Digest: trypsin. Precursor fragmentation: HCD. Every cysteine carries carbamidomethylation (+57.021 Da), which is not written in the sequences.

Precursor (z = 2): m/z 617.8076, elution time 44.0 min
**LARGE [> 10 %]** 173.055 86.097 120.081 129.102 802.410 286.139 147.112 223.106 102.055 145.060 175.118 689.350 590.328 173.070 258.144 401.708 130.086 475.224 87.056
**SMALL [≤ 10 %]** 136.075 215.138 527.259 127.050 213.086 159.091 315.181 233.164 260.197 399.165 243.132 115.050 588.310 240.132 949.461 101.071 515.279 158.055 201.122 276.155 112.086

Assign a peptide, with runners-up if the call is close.
(carb)-ELFPDWKEK
Assignment confidence: 99%

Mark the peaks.
L/I immonium: 86.097
E immonium: 102.055
F immonium: 120.081
y_1-H2O: 129.102
y_1-NH3: 130.086
a_1: 145.060
y_1: 147.112
W immonium: 159.091
b_1: 173.055
int PD: 213.086
a_2: 258.144
y_2: 276.155
b_2: 286.139
int WK: 315.181
int PDW: 399.165
y_6++: 401.708
int PDWK: 527.259
y_4: 590.328
y_6: 802.410

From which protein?
Electron transfer flavoprotein-ubiquinone oxidoreductase, mitochondrial (ETFDH, Q16134), residues 126 to 134.

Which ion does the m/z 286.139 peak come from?
m/z: 286.139 | Ion: b_2 | Description: the first 2 residues (EL), charge 1+